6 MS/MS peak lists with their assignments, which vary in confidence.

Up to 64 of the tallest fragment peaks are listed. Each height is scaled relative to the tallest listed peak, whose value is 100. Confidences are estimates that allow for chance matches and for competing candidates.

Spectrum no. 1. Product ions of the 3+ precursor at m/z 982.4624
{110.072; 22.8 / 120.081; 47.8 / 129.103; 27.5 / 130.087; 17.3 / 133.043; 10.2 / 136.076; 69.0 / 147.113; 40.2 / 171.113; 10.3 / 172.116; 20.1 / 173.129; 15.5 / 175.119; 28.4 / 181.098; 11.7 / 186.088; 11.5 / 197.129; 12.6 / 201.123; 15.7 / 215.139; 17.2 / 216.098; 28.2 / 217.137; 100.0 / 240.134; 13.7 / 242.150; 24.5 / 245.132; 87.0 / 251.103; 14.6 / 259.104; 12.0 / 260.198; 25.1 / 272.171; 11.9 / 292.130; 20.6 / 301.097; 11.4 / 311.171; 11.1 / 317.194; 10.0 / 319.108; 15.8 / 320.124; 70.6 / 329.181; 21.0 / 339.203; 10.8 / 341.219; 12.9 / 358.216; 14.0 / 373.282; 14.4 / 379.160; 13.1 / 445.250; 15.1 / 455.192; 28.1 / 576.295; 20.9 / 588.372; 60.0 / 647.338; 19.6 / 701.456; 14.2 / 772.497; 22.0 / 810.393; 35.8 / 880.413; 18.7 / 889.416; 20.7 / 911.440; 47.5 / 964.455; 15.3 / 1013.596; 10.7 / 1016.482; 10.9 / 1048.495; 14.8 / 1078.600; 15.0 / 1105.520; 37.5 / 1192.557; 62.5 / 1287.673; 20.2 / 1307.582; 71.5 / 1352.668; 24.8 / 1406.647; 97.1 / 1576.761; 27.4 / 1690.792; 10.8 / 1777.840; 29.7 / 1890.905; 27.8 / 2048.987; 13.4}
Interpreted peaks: y1 at 175.119, y3 at 317.194, y4 at 445.250, y5 at 576.295, y6 at 647.338, y7 at 810.393, y8 at 911.440, y9 at 1048.495, y10 at 1105.520, y11 at 1192.557, y12 at 1307.582, y13 at 1406.647, y15 at 1576.761, y16 at 1690.792, y17 at 1777.840, y17(2+) at 889.416, y18 at 1890.905, y20 at 2048.987, b2 at 245.132, b3 at 358.216, y17-H2O(2+) at 880.413, y20-NH3(2+) at 1016.482, a2 at 217.137, int GI at 171.113, int LS-CO at 173.129, int LT-H2O at 197.129, int LS at 201.123, int LT at 215.139, int TN at 216.098, int SNG at 259.104, int C[Carbamidomethyl]SA-H2O at 301.097, int LTN-H2O at 311.171, int C[Carbamidomethyl]SA at 319.108, int LTN at 329.181, int TNY at 379.160, H immonium at 110.072, C(cam) immonium at 133.043, Y immonium at 136.076
Leading candidate: MLLTNYC[Carbamidomethyl]SALSNGIVDSGHTYAMQAAR via the M+1 peak, probability 0.95
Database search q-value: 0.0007; Neutral mass: 2944.365 Da (M+1 peak)

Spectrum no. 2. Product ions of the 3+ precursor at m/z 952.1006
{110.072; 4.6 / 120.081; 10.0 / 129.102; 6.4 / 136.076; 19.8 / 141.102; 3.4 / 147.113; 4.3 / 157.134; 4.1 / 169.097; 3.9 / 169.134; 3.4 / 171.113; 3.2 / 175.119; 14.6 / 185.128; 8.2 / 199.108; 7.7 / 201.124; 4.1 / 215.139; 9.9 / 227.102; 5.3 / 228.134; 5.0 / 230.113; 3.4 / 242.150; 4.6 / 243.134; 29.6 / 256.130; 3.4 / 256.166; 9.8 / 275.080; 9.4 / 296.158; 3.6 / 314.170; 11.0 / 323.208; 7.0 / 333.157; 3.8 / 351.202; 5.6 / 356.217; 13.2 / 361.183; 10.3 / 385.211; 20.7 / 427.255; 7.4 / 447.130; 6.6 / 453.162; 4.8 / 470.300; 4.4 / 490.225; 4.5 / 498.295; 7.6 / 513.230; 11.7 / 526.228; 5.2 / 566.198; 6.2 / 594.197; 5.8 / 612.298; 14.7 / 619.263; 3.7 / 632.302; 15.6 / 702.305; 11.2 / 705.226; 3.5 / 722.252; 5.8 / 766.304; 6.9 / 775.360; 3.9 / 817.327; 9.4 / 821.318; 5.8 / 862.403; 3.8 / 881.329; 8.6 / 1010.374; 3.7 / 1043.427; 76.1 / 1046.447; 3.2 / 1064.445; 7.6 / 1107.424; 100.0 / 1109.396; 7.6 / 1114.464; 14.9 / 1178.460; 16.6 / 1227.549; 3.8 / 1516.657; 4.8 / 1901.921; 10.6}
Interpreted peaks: y1 at 175.119, y3 at 361.183, y4 at 490.225, y5 at 619.263, y6 at 766.304, y7 at 881.329, y8 at 1010.374, y9 at 1107.424, y10 at 1178.460, b2 at 243.134, b3 at 356.217, b4 at 427.255, b5 at 498.295, y6-CH4SO at 702.305, y7-CH4SO at 817.327, y9-CH4SO at 1043.427, y10-CH4SO at 1114.464, y11-CH4SO at 1227.549, a2 at 215.139, a5 at 470.300, int PAS at 256.130, int IAA at 256.166, int EIA-H2O at 296.158, int EIA at 314.170, int EIAA at 385.211, int YSSD at 453.162, int PASEQ at 513.230, int PASEQV at 612.298, Y immonium at 136.076
Leading candidate: LEIAAPASEQVYSSDLAPEDM[Oxidation]EEGER via the M+2 peak, probability 0.99
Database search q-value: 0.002; Neutral mass: 2853.280 Da (M+2 peak)

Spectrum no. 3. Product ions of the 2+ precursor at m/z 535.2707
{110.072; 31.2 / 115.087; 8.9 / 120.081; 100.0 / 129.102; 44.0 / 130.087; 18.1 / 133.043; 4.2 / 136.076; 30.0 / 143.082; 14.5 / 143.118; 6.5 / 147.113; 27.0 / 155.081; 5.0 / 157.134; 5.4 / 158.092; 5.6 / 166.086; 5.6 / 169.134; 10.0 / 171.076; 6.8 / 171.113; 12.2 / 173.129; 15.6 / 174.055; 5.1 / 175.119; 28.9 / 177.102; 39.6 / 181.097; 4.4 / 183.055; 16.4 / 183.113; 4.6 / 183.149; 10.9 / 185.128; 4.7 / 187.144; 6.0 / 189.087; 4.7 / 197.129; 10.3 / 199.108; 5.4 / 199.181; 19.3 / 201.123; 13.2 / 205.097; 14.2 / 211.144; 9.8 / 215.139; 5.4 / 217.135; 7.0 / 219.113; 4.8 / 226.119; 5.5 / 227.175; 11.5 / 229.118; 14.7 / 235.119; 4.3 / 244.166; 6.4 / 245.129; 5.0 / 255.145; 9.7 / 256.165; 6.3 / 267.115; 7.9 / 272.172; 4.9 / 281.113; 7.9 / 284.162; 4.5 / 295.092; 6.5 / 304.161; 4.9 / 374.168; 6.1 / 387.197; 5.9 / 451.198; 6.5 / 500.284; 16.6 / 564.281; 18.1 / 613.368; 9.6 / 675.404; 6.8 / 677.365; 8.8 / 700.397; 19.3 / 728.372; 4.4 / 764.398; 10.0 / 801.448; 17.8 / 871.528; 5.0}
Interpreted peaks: y1 at 175.119, y2 at 304.161, y3 at 451.198, y4 at 564.281, y5 at 677.365, y6 at 764.398, b2 at 205.097, y1-NH3 at 158.092, y3-CH4SO at 387.197, y4-CH4SO at 500.284, y5-CH4SO at 613.368, y6-CH4SO at 700.397, y7-CH4SO at 801.448, a2 at 177.102, F immonium at 120.081
Leading candidate: GFTSLLM[Oxidation]ER, probability 0.99
Precursor mass error: -0.5 ppm; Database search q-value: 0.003; Neutral mass: 1068.527 Da

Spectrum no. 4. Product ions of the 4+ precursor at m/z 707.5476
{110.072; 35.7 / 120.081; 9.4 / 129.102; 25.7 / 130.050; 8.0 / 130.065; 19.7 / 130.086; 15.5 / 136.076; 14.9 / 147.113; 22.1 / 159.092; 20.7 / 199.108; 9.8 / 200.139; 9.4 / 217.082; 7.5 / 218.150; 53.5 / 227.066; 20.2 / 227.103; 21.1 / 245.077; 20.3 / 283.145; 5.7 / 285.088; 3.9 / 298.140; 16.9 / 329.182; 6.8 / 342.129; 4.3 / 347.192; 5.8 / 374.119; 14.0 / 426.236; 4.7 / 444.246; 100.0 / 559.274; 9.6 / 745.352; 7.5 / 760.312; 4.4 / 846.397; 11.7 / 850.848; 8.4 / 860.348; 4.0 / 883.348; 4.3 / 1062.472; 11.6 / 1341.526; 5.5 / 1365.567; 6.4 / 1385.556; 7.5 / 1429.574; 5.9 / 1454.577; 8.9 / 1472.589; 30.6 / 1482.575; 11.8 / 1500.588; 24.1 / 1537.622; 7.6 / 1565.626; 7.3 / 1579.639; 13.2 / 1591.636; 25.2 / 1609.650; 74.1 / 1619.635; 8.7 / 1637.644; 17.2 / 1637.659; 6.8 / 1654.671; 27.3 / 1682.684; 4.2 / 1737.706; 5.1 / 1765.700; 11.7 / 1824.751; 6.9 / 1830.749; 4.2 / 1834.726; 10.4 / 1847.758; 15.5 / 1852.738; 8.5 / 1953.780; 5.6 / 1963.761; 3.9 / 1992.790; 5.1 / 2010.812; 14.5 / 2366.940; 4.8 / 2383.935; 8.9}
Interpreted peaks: y1 at 147.113, y2 at 218.150, y3 at 347.192, y4 at 444.246, y5 at 559.274, y6 at 745.352, y7 at 846.397, y9 at 1062.472, b13 at 1500.588, b14 at 1637.659, b15 at 1765.700, b15(2+) at 883.348, b16 at 1852.738, b20 at 2383.935, y1-H2O at 129.102, y1-NH3 at 130.086, y2-H2O at 200.139, y3-H2O at 329.182, y4-H2O at 426.236, b13-H2O at 1482.575, b14-H2O at 1619.635, b16-H2O at 1834.726, b17-H2O at 1963.761, a13 at 1472.589, a14 at 1609.650, a15 at 1737.706, a16 at 1824.751, int PE-CO at 199.108, int SE at 217.082, int DE-H2O at 227.066, int PE at 227.103, int DE at 245.077, int PEA at 298.140, int DPE at 342.129, H immonium at 110.072, F immonium at 120.081, Y immonium at 136.076, W immonium at 159.092
Leading candidate: S[Phospho]DEYFYGVTLSASHQSETWDPEAK, probability 0.25; SDEYFYGVTLSAS[Phospho]HQSETWDPEAK, probability 0.15; SDEYFYGVTLS[Phospho]ASHQSETWDPEAK, probability 0.15; SDEY[Phospho]FYGVTLSASHQSETWDPEAK, probability 0.10; none of these, probability 0.35
The fragments leave the site open.
Neutral mass: 2826.161 Da

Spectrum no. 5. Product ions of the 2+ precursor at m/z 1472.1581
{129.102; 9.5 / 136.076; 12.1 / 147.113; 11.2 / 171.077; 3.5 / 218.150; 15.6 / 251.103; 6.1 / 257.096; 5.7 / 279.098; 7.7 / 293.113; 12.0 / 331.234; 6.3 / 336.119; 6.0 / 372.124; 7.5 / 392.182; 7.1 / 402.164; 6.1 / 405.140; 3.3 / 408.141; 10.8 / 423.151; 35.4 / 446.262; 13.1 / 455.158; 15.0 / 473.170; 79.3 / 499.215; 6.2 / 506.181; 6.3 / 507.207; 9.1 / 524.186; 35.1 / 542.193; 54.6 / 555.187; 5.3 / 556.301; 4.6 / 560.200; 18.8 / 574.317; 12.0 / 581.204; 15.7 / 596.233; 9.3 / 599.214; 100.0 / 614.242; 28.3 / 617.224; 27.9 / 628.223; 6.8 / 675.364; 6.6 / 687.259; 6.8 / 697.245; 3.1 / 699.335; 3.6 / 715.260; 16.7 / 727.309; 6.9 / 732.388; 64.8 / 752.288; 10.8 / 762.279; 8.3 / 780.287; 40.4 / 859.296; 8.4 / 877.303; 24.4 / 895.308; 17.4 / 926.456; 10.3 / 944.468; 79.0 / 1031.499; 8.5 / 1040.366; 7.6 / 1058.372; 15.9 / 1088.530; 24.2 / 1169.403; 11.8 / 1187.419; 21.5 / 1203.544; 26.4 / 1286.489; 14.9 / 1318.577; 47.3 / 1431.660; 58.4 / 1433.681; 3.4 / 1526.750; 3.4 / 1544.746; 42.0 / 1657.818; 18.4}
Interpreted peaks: y1 at 147.113, y2 at 218.150, y3 at 331.234, y4 at 446.262, y5 at 574.317, y6 at 675.364, y7 at 732.388, y9 at 944.468, y10 at 1031.499, y11 at 1088.530, y12 at 1203.544, y13 at 1318.577, y14 at 1431.660, y15 at 1544.746, y16 at 1657.818, b2 at 257.096, b3 at 372.124, b4 at 473.170, b5 at 560.200, b6 at 617.224, b7 at 780.287, b8 at 895.308, b9 at 1058.372, b10 at 1187.419, b11 at 1286.489, y1-H2O at 129.102, y9-H2O at 926.456, b4-H2O at 455.158, b5-H2O at 542.193, b6-H2O at 599.214, b7-H2O at 762.279, b8-H2O at 877.303, b9-H2O at 1040.366, b10-H2O at 1169.403, a7 at 752.288, int YD-CO at 251.103, int YD at 279.098, int YE at 293.113, int GYD at 336.119, int YEV at 392.182, int DGTQ at 402.164, int DYE at 408.141, int SGYD at 423.151, int PDGTQ at 499.215, int DYEV at 507.207, int PDGTQD at 614.242, Y immonium at 136.076
Leading candidate: C[Pyro-carbamidomethyl]LDTSGYDYEVIIIDDGSPDGTQDIAK, probability 0.75; none of these, probability 0.25
Neutral mass: 2942.302 Da

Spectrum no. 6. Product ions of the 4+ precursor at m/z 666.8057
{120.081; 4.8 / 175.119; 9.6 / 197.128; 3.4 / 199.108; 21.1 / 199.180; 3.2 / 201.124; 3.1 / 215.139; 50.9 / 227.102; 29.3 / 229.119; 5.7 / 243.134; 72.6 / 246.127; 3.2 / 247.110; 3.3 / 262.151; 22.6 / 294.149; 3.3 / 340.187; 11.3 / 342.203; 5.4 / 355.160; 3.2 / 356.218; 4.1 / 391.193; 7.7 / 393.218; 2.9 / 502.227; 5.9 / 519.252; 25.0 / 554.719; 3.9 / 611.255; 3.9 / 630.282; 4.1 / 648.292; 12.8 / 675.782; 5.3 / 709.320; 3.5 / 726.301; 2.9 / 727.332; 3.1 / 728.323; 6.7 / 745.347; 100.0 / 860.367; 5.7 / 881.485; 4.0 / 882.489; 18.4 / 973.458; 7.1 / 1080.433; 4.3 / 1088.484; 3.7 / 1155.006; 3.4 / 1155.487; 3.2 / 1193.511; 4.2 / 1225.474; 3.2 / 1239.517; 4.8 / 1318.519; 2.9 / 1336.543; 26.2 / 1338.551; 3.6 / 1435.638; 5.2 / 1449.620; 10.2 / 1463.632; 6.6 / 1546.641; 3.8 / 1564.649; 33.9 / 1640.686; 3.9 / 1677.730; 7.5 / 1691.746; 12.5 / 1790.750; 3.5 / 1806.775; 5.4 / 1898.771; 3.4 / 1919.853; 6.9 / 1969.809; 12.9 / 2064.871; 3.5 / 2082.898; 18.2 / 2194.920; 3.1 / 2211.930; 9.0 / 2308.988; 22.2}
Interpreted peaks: y1 at 175.119, y2 at 262.151, y3 at 391.193, y4 at 519.252, y5 at 648.292, y6 at 745.347, y7 at 860.367, y8 at 973.458, y10 at 1239.517, y13 at 1640.686, y15 at 1898.771, y16 at 1969.809, y17 at 2082.898, y18 at 2211.930, y19 at 2308.988, y19(2+) at 1155.006, b2 at 243.134, b3 at 356.218, b14 at 1691.746, b16 at 1919.853, y4-NH3 at 502.227, y5-H2O at 630.282, y6-H2O at 727.332, y6-NH3 at 728.323, y9-H2O(2+) at 554.719, y10-H2O(2+) at 611.255, y12-NH3 at 1463.632, y17-H2O at 2064.871, y18-NH3 at 2194.920, a2 at 215.139, int PE-CO at 199.108, int LD-CO at 201.124, int PE at 227.102, int LD at 229.119, int EIP at 340.187, int PEQ at 355.160
Leading candidate: IEIPELAEEC[Carbamidomethyl]QLIDLDPEQESR with a calcium ion in place of two protons (+37.947 Da) (unlocalised), probability 0.90
Neutral mass: 2663.194 Da

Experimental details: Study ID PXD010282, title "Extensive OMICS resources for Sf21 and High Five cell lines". Organisms in this study: Spodoptera frugiperda and Trichoplusia ni. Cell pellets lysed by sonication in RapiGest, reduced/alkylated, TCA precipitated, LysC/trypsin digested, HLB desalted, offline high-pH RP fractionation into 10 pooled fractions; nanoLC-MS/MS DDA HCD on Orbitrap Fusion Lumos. Protease for the digest: trypsin. Note that fragments of known charge are reported as if singly charged.